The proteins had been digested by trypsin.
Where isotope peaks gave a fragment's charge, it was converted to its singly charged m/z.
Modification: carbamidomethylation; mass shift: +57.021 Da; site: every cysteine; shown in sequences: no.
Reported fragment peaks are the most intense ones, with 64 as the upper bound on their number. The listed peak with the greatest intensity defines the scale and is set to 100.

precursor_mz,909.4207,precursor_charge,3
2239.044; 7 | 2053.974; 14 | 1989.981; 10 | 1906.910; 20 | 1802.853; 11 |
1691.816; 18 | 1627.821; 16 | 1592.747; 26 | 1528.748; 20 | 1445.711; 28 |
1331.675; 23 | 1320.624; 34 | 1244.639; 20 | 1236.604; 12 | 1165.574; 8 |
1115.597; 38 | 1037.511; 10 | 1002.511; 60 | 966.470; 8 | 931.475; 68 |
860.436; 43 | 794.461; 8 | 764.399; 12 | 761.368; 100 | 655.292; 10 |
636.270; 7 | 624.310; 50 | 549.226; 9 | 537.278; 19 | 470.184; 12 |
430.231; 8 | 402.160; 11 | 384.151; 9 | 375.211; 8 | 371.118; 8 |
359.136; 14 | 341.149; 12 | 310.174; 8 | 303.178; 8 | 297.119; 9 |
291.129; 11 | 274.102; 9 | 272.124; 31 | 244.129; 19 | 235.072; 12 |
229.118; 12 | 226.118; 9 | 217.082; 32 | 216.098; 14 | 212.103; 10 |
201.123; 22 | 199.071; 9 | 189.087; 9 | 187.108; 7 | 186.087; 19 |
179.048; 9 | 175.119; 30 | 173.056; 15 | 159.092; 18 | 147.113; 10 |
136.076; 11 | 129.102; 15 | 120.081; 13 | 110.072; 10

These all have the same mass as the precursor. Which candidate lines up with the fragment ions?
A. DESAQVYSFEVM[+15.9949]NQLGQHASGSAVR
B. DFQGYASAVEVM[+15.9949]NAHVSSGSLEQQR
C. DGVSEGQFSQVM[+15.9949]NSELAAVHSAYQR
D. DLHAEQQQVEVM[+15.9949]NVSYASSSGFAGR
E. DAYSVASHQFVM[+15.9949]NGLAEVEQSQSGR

(C)

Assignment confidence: confident, 99%
Interpreted peaks: Imm-H 110.072, Imm-F 120.081, Imm-Y 136.076, b2 173.056, y1 175.119, GQ internal 186.087, VS internal 187.108, SE-CO internal 189.087, SE-H2O internal 199.071, SQ internal 216.098, SE internal 217.082, a3 244.129, b3 272.124, SEG internal 274.102, y2 303.178, b4-H2O 341.149, SEGQ internal 402.160, b5-H2O 470.184, y4 537.278, y5 624.310, y6 761.368, y7 860.436, y8 931.475, y9 1002.511, y10 1115.597, y11 1244.639, y12 1331.675, y13 1445.711, y14-CH4SO 1528.748, y14 1592.747, y15-CH4SO 1627.821, y15 1691.816, y16-NH3 1802.853, y17 1906.910, y18-CH4SO 1989.981, y18 2053.974, y20 2239.044